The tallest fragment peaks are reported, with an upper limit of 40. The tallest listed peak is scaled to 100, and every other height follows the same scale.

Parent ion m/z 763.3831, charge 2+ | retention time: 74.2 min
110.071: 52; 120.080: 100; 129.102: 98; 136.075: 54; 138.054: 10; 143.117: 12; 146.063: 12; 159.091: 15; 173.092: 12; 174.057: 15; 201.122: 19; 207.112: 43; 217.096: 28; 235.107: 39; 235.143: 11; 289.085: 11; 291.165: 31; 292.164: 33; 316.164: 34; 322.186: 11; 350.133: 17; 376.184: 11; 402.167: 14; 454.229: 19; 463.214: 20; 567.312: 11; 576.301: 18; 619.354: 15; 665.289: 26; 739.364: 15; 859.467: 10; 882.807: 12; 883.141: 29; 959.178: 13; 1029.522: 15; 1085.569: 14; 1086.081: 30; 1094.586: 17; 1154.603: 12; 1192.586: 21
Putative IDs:
* FSVYSDFLLYKSG, probability 0.99
Mods: none
Precursor error: +1.0 ppm
Intensity explained: 49%
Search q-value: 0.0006
Source protein: Cathepsin B (CTSB, P07858)
Protein positions: 253-265
Taxon: Homo sapiens
Measured neutral mass: 1524.752 Da
Stretches of unproven order: F1-S2, S5-L8, K11-G13
Assignments: 120.080 [immonium F], 136.075 [immonium Y], 207.112 [a2+], 217.096 [b2-H2O+], 235.107 [b2+], 291.165 [y3+], 292.164 [internal YK], 316.164 [b3-H2O+], 350.133 [internal SDF], 376.184 [internal DFL], 454.229 [y4+], 463.214 [internal SDFL], 567.312 [y5+], 1029.522 [y9+], 1192.586 [y10+]

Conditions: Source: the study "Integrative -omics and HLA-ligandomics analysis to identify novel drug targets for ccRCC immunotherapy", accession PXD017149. Sample: Homo sapiens. Sample details: material: tumor tissue; clinical group: clear cell renal cell carcinoma; extract: HLA class II peptides (Tü39 and L243 immunoprecipitation). Data were acquired on peptides that had not been treated with a protease. Spectra from LTQ Orbitrap, fragmentation method HCD.